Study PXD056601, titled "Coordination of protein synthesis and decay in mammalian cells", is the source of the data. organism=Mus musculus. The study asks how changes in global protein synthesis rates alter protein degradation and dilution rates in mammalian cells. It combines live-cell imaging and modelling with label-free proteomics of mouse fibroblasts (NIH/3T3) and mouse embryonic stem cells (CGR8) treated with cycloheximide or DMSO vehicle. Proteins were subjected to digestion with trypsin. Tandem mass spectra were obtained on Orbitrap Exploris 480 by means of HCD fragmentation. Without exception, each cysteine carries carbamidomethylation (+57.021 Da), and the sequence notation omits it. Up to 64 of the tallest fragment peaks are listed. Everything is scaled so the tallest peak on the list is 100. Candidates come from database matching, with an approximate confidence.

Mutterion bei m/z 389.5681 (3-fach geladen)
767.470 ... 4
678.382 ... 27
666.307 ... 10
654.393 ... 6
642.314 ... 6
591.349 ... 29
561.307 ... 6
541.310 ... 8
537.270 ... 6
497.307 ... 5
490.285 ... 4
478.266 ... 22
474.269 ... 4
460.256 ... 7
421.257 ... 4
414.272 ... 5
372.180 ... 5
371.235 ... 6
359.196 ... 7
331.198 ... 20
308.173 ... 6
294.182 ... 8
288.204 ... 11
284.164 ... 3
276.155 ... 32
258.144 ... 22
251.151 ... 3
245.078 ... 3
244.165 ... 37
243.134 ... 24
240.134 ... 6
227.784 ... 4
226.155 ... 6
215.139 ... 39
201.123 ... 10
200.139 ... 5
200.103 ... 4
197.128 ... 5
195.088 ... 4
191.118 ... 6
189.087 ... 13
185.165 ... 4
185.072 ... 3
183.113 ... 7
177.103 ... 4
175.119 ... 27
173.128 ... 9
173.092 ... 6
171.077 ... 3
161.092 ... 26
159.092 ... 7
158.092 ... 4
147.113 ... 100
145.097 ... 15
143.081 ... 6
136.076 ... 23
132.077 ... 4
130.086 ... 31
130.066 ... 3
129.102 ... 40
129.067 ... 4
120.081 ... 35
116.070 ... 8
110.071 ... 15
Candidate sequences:
1) TAQVLIGHISK 98%
Modifications: none
Calculated mass: 1165.6819 Da
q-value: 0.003
Species: Mus musculus
Neutral mass: 1165.682 Da
Residues the ladder does not order: T1-A2, Q3-V4, G7-S10
Ion assignments: 110.071 is H immonium; 129.102 is y1-H2O; 130.086 is y1-NH3; 145.097 is a2; 147.113 is y1; 173.092 is b2; 308.173 is IGH internal; 421.257 is LIGH internal; 541.310 is y5; 654.393 is y6; 767.470 is y7
Looks chimeric with: TSLFSPK/2 at m/z 390.22, with 189.087 is b2; 244.165 is y2; 331.198 is y3; 478.266 is y4; 591.349 is y5; 678.382 is y6